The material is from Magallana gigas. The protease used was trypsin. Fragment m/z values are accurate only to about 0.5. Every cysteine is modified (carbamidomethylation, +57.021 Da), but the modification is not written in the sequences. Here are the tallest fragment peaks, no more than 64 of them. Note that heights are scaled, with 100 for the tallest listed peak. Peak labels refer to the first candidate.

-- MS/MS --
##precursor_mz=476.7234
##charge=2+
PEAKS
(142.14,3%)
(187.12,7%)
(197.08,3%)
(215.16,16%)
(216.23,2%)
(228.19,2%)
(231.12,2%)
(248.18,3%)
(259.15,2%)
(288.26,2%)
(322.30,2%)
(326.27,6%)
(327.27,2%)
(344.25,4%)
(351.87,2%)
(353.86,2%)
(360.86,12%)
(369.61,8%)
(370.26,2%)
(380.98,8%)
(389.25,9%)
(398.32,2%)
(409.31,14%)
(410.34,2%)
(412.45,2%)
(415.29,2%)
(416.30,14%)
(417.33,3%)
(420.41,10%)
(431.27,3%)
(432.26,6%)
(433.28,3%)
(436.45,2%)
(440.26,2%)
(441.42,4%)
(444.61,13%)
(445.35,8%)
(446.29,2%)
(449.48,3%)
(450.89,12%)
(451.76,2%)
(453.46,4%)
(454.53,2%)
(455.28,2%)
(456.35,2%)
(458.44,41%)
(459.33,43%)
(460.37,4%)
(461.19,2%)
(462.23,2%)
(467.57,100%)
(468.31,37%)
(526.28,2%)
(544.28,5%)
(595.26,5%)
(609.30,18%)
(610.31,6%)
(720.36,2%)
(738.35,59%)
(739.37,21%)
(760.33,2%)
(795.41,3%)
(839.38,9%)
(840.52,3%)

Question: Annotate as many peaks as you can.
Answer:
  322.30 y2 +M[Oxidation]R
  409.31 y3 +S
  609.30 y5 +EA
  738.35 y6 +E
  369.61 y6^2+
  839.38 y7 +T
  420.41 y7^2+
  215.16 b2 +IT
  344.25 b3 +E
  544.28 b5 +EA
  720.36 y6-H2O
  360.86 y6-H2O^2+
  197.08 b2-H2O
  326.27 b3-H2O
  526.28 b5-H2O
  760.33 b7-H2O
  187.12 a2
  467.57 precursor-H2O^2+
  410.34 y3 isotope
  610.31 y5 isotope
  739.37 y6 isotope
  840.52 y7 isotope

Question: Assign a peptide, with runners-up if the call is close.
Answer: ITEEASM[Oxidation]R (confident, 99%)